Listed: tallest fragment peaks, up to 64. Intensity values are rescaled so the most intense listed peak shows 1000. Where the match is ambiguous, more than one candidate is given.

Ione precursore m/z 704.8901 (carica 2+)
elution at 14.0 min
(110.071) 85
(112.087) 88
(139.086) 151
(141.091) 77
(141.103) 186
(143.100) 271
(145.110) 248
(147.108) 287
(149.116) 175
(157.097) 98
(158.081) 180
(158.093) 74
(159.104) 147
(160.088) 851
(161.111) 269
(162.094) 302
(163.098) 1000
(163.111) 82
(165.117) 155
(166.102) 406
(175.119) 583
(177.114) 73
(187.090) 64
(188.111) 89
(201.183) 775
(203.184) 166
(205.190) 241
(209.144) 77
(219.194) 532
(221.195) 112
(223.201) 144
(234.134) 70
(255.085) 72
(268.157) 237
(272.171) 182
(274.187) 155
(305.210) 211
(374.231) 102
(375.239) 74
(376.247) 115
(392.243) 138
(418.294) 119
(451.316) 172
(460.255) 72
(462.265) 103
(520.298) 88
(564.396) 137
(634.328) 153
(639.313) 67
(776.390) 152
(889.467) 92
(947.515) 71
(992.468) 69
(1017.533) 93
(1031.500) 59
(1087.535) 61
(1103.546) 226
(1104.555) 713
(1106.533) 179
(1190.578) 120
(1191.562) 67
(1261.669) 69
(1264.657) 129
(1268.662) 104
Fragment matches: {"y(1) +R": 175.119, "y(4) +VST": 462.265, "y(7) +GQE": 776.390, "y(8) +L": 889.467, "y(9) +Q": 1017.533, "b(1) +(+304.21)-S": 392.243, "b(2) +Q": 520.298, "b(6)": 947.515, "y(1)-NH3": 158.093, "immonium R-NH3": 112.087, "whole tag": 305.210}
Putative peptide: (+304.21)-SQLGQEVSTR
P(correct): 90%
Mods: an iTRAQ 8-plex tag on the N-terminus | Molecular formula: C51[13C]7H101N18[15N]O21 | Monoisotopic mass: 1407.7625 Da | Precursor mass error: +2.3 ppm | Share of listed intensity explained: 14% | Source protein: Apolipoprotein A-IV a (A0A3Q1GER6) | Protein positions: 57-66 | Protein's organism: Acanthochromis polyacanthus | Order not fixed by the main ion series: G4-E6, V7-T9

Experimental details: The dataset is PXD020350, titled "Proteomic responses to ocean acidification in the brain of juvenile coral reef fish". The sample was obtained from Acanthochromis polyacanthus. Sample details: material: whole brain; time: juvenile, 5 weeks old; extract: protein, tryptic peptides, SCX fractionated; mixed channels: control and elevated CO2 (short-term, long-term, inter-generational) for sensitive and tolerant parental phenotypes. The sample was digested using trypsin. MS/MS acquired on Q Exactive HF.